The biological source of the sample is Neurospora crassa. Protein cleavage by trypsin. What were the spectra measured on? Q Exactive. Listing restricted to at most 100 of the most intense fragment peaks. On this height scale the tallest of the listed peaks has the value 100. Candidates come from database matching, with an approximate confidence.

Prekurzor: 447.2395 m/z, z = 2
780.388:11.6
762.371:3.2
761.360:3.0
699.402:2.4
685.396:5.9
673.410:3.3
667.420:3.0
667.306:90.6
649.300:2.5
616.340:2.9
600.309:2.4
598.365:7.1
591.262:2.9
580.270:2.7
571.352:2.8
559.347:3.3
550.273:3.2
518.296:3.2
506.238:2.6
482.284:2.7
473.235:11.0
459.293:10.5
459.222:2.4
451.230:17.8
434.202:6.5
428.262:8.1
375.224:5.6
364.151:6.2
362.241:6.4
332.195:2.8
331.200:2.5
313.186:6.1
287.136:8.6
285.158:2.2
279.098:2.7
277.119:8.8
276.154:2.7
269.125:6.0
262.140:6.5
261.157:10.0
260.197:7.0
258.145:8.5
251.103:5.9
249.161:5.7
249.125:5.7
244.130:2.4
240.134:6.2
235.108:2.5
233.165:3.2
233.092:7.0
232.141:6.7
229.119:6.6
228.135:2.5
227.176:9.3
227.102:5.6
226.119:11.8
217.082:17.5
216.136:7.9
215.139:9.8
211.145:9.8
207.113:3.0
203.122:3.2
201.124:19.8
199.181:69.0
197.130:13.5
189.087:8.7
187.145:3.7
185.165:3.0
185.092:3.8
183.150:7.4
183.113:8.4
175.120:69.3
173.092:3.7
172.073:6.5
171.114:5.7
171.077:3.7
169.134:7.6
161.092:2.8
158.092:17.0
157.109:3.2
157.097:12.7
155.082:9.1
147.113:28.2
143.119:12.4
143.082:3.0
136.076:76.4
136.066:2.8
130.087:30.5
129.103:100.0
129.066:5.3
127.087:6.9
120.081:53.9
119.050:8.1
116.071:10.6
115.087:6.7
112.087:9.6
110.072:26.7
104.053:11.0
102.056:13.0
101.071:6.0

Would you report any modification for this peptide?
None to report.

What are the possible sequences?
LISEFER
Match confidence: very high, 99%

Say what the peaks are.
175.120 -> y1 | 451.230 -> y3 | 580.270 -> y4 | 667.306 -> y5 | 780.388 -> y6 | 227.176 -> b2 | 157.109 -> y1-H2O | 158.092 -> y1-NH3 | 287.136 -> y2-NH3 | 434.202 -> y3-NH3 | 649.300 -> y5-H2O | 762.371 -> y6-H2O | 199.181 -> a2 | 364.151 -> internal SEF | 102.056 -> Imm-E | 112.087 -> Imm-R-NH3 | 120.081 -> Imm-F

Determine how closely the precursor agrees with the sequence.
Error in ppm: -1.1 (calculated m/z 447.2400).

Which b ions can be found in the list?
b2.

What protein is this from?
GTP:AMP phosphotransferase, mitochondrial (ADK2, Q7SGV3), residues 263 to 269.

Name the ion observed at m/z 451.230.
It is y3 at m/z 451.230: the last 3 residues (FER), charge 1+.